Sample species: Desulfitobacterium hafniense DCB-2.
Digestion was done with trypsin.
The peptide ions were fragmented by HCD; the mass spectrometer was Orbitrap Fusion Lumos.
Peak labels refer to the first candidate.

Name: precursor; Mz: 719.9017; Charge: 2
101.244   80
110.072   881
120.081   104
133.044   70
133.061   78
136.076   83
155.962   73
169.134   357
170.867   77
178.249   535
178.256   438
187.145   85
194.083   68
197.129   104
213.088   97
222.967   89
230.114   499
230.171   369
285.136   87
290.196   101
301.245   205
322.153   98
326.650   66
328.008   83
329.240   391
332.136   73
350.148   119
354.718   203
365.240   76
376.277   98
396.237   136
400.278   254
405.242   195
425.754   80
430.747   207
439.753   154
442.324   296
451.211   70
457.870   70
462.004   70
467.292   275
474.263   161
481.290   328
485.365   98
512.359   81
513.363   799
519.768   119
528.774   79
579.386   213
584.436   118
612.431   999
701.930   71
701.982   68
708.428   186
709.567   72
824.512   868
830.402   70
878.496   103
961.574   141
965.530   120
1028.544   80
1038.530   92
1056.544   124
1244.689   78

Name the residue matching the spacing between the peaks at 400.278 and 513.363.
Here the gap is 113.085, a match for leucine or isoleucine (L/I) with its residue mass of 113.084.

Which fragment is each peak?
110.072: Imm-H; 120.081: Imm-F; 133.061: y1; 169.134: internal VP-CO; 197.129: internal VP; 213.088: y2-NH3; 230.114: y2; 230.171: whole tag; 285.136: internal HF; 301.245: a1; 329.240: b1; 350.148: internal PDH; 400.278: b2; 481.290: b7^2; 485.365: a3; 513.363: b3; 584.436: a4; 612.431: b4; 824.512: b6; 961.574: b7

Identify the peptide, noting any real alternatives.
{"(+229.16)-VALVPDHFTPN": "99%"}